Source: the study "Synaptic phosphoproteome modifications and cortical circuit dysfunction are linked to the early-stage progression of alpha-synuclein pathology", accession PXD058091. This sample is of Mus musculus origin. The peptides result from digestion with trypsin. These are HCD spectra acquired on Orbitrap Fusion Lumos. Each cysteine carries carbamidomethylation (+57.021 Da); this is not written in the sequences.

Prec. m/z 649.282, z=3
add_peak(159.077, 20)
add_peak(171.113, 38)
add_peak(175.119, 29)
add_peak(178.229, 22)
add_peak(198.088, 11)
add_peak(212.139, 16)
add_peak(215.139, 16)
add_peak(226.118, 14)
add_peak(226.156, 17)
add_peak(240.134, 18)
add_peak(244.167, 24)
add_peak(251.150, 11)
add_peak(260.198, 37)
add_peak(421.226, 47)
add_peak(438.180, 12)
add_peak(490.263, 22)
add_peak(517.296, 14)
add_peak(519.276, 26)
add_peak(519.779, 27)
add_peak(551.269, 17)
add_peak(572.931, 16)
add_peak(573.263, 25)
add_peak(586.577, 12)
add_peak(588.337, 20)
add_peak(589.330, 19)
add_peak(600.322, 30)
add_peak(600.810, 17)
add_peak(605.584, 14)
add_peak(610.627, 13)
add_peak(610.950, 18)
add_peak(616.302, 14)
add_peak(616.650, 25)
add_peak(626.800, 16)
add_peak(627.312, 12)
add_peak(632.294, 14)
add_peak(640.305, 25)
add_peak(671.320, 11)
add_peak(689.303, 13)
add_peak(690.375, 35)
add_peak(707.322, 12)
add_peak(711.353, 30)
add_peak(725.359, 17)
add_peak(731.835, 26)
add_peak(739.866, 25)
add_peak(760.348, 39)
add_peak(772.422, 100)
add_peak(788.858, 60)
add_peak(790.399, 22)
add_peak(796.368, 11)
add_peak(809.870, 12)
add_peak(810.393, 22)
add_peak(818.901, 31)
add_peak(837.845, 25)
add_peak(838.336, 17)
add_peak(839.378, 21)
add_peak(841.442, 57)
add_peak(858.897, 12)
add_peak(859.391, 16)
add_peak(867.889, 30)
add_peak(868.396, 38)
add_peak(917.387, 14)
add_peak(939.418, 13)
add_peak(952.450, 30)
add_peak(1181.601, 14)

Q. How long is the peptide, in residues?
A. 19 residues in total.

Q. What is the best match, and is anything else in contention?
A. LGTGGGGS[Phospho]PDKS[Phospho]PSAQELK
Certainty: 0.98

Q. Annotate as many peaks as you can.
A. 260.198 [y(2)], 517.296 [y(4)], 588.337 [y(5)], 772.422 [y(7)], 939.418 [y(8)], 640.305 [y(11)++], 837.845 [y(16)++], 171.113 [b(2)], 841.442 [y(8)-H3PO4], 421.226 [y(8)-H3PO4++], 731.835 [y(14)-H3PO4++], 760.348 [y(15)-H3PO4++], 788.858 [y(16)-H3PO4++], 839.378 [y(17)-H3PO4++], 867.889 [y(18)-H3PO4++], 244.167 [a(3)], 868.396 [y(18)-H3PO4++ isotope]

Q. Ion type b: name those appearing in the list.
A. b2.

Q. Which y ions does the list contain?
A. y2, y4, y5, y7, y8, y11 and y16.